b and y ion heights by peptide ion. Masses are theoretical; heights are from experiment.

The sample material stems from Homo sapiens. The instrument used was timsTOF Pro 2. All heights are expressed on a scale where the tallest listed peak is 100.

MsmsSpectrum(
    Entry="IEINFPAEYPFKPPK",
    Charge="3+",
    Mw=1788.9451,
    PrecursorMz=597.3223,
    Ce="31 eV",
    mzs=[243.134,244.166,341.218,356.218,357.221,438.753,469.313,470.261,503.274,538.792,587.319,616.382,617.329,660.853,713.434,714.382,717.874,725.374,774.417,785.419,838.938,876.498,914.462,1005.540,1076.578,1077.525,1173.630,1320.699],
    intensities=[23.3,13.5,100.0,6.3,24.3,28.9,15.6,21.9,9.0,4.6,82.3,17.2,30.0,46.9,88.3,6.8,19.1,1.0,33.3,9.6,15.0,29.2,5.7,10.9,15.7,1.1,14.6,2.4],
    annotation=["b2","y2","y3","b3","y6^2","y7^2","y4","b4","y8^2","y9^2","y10^2","y5","b5","y11^2","y6","b6","y12^2","b12^2","y13^2","b7","y14^2","y7","b8","y8","y9","b9","y10","y11"]
)

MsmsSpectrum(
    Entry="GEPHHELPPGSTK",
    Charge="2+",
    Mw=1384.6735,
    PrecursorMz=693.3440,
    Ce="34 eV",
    mzs=[392.214,421.183,489.267,558.242,586.320,687.284,699.404,800.369,828.446,897.421,965.505,1102.564,1138.528],
    intensities=[47.8,71.6,53.7,34.3,62.7,29.9,100.0,56.7,29.9,14.9,49.2,34.3,37.3],
    annotation=["y4","b4","y5","b5","y6","b6","y7","b7","y8","b8","y9","y10","b11"]
)

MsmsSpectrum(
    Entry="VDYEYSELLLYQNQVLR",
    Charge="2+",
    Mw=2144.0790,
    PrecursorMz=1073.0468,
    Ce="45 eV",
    mzs=[288.203,378.166,387.271,507.209,515.330,629.373,670.272,757.304,757.432,886.346,920.495,999.431,1033.579,1112.515,1146.663,1225.599],
    intensities=[56.1,84.9,100.0,63.6,53.0,54.5,77.3,15.1,78.8,16.7,62.1,78.8,71.2,66.7,72.7,15.1],
    annotation=["y2","b3","y3","b4","y4","y5","b5","b6","y6","b7","y7","b8","y8","b9","y9","b10"]
)

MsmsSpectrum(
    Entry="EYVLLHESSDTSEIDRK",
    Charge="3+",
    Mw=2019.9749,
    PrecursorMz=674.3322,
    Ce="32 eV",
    mzs=[293.113,303.214,330.687,392.182,418.241,424.727,482.241,505.266,531.325,569.273,618.350,633.794,660.367,702.323,747.400,755.409,758.866,802.378,815.408,848.447,864.942,946.473,1266.581],
    intensities=[17.2,27.6,43.1,41.4,8.6,46.6,100.0,20.7,37.1,36.2,22.4,22.4,56.1,43.1,47.4,9.5,41.4,24.1,30.2,51.7,56.1,20.7,25.0],
    annotation=["b2","y2","y5^2","b3","y3","y7^2","y8^2","b4","y4","y10^2","b5","y11^2","y5","y12^2","y6","b6","y13^2","b14^2","y14^2","y7","y15^2","y16^2","y11"]
)

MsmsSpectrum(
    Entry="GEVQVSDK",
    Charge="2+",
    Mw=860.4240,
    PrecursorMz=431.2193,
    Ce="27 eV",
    mzs=[262.140,286.140,349.172,414.198,448.240,576.299,675.367,804.410],
    intensities=[47.9,11.7,97.9,23.4,100.0,96.8,76.6,38.3],
    annotation=["y2","b3","y3","b4","y4","y5","y6","y7"]
)

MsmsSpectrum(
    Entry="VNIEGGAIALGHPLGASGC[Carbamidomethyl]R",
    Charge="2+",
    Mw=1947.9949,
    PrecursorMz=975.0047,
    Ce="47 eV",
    mzs=[335.150,456.245,479.203,513.267,550.240,570.288,607.262,641.325,754.409,817.398,825.446,938.531,954.457,1011.479,1124.563,1132.611,1195.600],
    intensities=[54.9,51.0,78.4,66.7,80.4,41.2,58.8,49.0,70.6,43.1,100.0,41.2,25.5,45.1,45.1,19.6,70.6],
    annotation=["y2","b4","y4","b5","y5","b6","y6","b7","b8","y8","b9","b10","y9","y10","y11","b12","y12"]
)